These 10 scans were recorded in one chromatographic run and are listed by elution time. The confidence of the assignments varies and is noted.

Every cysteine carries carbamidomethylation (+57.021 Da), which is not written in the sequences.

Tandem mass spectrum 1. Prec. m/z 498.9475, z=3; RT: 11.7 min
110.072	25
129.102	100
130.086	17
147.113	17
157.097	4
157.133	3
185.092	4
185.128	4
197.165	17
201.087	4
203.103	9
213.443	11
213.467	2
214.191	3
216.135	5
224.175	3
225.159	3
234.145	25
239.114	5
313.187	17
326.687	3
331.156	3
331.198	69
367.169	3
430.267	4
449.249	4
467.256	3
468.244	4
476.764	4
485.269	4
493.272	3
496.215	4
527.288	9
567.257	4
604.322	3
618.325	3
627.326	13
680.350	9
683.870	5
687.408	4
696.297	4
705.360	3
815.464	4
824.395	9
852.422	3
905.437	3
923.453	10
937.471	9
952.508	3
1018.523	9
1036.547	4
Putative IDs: no confident match

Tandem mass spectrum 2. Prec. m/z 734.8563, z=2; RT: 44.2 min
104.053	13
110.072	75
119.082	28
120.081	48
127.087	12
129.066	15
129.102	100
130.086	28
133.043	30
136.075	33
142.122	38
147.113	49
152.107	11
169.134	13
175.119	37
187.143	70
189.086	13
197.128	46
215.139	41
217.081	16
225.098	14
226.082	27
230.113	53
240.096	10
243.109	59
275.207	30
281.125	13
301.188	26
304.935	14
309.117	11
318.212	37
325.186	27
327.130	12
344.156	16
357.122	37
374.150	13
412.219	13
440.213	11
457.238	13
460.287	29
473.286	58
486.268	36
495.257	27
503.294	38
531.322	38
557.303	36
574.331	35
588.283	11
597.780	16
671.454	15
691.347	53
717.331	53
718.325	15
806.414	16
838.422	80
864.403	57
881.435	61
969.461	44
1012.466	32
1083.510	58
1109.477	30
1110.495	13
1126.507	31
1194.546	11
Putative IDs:
  LTQNMFCAGQK(+43.01)K (fair)
Fragment assignments:
129.102,y1-H2O
187.143,a2
881.435,y7
243.109,QN internal
864.403,y7-NH3
717.331,b6-H2O
230.113,TQ internal
147.113,y1
120.081,Imm-F
197.128,b2-H2O
215.139,b2
503.294,y4
318.212,y2
486.268,y4-NH3
557.303,y5-NH3
574.331,y5
1012.466,y8
1126.507,y9
133.043,Imm-C(cam)
1109.477,y9-NH3
130.086,y1-NH3
325.186,b3-H2O
301.188,y2-NH3
344.156,TQN internal
129.066,AG internal
718.325,b6-NH3
104.053,Imm-M
457.238,b4
374.150,QNM internal
588.283,b5
440.213,b4-NH3

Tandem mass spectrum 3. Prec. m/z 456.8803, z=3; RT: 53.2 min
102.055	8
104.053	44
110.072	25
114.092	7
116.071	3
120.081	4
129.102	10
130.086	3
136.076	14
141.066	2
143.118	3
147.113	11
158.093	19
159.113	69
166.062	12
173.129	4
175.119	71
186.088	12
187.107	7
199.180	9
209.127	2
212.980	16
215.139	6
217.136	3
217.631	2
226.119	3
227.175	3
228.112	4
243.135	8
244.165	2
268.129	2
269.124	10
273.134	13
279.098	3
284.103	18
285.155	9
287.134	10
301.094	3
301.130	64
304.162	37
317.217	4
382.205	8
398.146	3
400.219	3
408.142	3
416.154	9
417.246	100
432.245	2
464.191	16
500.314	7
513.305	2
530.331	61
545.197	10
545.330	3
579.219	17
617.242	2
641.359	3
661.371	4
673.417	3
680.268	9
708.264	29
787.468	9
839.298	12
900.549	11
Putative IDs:
  YHYDEMLLER (fair)
Fragment assignments:
417.246,y3
175.119,y1
301.130,b2
530.331,y4
104.053,Imm-M
304.162,y2
708.264,b5
110.072,Imm-H
158.093,y1-NH3
579.219,b4
464.191,b3
136.076,Imm-Y
273.134,a2
839.298,b6
287.134,y2-NH3
545.197,HYDE internal
680.268,a5
416.154,HYD internal
199.180,LL-CO internal
102.055,Imm-E
243.135,LE internal
215.139,LE-CO internal
661.371,y5
400.219,y3-NH3
279.098,YD internal
227.175,LL internal
408.142,YDE internal
209.127,y3++
513.305,y4-NH3

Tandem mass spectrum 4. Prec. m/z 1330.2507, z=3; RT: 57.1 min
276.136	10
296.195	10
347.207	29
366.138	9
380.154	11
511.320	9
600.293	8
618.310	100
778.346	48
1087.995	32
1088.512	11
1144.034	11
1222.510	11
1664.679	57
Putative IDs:
  FAGVENSNECFCGNVQPVVSKPESECNAVCPGESTK as its M+1 isotope (tentative)
Fragment assignments:
618.310,y6
1664.679,y15
778.346,y7
1087.995,y20++
1222.510,y11
296.195,PVV internal
276.136,b3
511.320,PVVSK internal
600.293,y6-H2O

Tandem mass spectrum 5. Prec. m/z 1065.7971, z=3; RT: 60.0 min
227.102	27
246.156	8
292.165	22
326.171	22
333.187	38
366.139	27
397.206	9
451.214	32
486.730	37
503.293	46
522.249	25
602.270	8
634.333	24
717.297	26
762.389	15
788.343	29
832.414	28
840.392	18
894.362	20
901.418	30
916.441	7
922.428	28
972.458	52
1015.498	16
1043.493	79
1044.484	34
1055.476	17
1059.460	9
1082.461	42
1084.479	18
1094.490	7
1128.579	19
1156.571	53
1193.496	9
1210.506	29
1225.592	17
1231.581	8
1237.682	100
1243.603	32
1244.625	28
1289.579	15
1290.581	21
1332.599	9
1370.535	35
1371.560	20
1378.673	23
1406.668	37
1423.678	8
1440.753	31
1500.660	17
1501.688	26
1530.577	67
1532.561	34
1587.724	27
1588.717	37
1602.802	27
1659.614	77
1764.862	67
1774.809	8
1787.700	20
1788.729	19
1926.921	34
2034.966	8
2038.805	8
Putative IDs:
  CAVRDDALAALSYKECCQCCQMGLSAR as its M+2 isotope (firm)
Calculated monoisotopic mass: 3192.3701 Da
Intensity explained: 58%
Backbone bonds with an ion: 20 of 26
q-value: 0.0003
Protein match: EGF-like domain-containing protein (DPMN_004896, A0A9D4MSG1)
Organism: Dreissena polymorpha
Fragment assignments:
1043.493,b10
1659.614,y13
1530.577,y12
1156.571,b11
972.458,b9
503.293,y5
1082.461,y9
333.187,y3
486.730,b9++
1406.668,b13
1370.535,y11
451.214,b8++
1243.603,b12
901.418,b8
1210.506,y10
788.343,b7
922.428,y8
832.414,b15++
717.297,b6
522.249,b10++
634.333,y6
1378.673,a13
292.165,YK internal
894.362,y14++
1787.700,y14
1128.579,a11
1225.592,b12-H2O
1015.498,a10
762.389,y7
1059.460,precursor-NH3+++
1193.496,y10-NH3
246.156,y2
602.270,b5

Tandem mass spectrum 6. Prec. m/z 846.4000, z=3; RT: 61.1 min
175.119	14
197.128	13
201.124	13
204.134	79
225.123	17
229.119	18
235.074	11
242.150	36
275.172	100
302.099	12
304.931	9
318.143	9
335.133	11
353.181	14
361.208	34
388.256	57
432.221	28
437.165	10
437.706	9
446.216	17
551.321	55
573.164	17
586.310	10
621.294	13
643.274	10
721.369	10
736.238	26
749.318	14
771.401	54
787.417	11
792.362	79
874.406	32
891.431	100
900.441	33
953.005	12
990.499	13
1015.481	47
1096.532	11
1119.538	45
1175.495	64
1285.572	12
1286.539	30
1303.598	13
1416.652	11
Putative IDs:
  IQYTDMYEMLKNM(+15.99)EPPVGFGR as its M+2 isotope (tentative)
Fragment assignments:
1175.495,b9
1015.481,y17++
1119.538,y10
242.150,b2
225.123,b2-NH3
175.119,y1
621.294,b5
1416.652,b11

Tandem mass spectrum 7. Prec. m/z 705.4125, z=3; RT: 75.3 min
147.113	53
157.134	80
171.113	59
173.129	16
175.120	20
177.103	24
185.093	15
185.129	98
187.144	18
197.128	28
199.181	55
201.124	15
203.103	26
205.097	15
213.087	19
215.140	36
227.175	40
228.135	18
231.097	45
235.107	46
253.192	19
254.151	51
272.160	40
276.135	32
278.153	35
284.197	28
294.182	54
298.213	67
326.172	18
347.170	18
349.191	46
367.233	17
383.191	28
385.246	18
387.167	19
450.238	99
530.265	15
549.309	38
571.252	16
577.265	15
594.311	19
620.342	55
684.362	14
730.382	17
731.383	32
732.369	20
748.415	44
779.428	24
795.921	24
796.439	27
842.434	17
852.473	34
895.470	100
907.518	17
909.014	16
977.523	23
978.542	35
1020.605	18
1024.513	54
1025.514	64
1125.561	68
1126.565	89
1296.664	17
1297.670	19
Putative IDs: not identified

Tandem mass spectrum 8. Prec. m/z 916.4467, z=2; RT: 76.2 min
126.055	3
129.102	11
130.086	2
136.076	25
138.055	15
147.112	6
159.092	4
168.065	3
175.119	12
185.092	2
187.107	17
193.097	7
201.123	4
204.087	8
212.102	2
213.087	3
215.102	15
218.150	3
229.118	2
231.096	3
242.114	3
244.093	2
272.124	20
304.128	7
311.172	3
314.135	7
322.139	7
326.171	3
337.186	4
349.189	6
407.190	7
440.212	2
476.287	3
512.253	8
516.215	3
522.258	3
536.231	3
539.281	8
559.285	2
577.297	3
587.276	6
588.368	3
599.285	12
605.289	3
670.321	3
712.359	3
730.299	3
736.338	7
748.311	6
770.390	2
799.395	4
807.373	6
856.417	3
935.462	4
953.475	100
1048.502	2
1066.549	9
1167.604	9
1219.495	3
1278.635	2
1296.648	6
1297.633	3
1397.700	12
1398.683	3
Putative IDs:
  DVGYTETIPGSLSYMAK (fair)
Fragment assignments:
953.475,y9
136.076,Imm-Y
272.124,b3
187.107,a2
215.102,b2
599.285,y5
1397.700,y13
129.102,y1-H2O
1066.549,y10
1167.604,y11
512.253,y4
304.128,GYT-H2O internal
322.139,GYT internal
147.112,y1
1296.648,y12
748.311,b7-H2O
349.189,y3
799.395,y7
201.123,y2-NH3
935.462,y9-H2O
218.150,y2
605.289,PGSLSY internal
231.096,TE internal
856.417,y8
242.114,PGS internal
213.087,TE-H2O internal
712.359,y6
536.231,b5
1278.635,y12-H2O
130.086,y1-NH3

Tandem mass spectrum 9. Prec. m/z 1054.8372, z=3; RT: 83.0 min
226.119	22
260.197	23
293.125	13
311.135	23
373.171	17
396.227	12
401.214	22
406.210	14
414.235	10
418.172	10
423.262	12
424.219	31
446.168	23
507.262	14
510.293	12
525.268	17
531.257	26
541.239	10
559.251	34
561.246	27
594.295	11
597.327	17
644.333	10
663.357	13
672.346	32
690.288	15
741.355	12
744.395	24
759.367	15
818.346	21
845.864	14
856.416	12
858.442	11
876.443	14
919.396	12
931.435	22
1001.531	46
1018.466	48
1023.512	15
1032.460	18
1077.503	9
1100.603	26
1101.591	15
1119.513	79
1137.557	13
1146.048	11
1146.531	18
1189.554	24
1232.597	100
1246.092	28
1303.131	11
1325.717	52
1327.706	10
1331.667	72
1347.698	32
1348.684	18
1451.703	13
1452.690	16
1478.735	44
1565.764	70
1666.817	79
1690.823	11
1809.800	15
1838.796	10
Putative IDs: no confident match

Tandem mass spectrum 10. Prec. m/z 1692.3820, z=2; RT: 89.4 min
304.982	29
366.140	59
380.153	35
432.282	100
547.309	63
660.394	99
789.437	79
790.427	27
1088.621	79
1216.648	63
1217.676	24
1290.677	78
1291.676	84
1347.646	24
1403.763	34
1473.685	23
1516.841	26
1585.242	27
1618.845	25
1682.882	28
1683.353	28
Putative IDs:
  INEMTSSLVKLENENYLISDSLVELDTALK as its M+2 isotope (good)
Calculated monoisotopic mass: 3380.7273 Da
Intensity explained: 62%
Backbone bonds with an ion: 8 of 29
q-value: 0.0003
Fragment assignments:
432.282,y4
660.394,y6
1291.676,y12 isotope
789.437,y7
1088.621,y10
1290.677,y12
547.309,y5
1403.763,y13
1516.841,y14

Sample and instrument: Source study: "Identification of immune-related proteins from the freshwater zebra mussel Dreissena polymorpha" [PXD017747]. The sample comes from Dreissena polymorpha. Proteins were proteolysed with trypsin. The mass spectrometer was Q Exactive HF.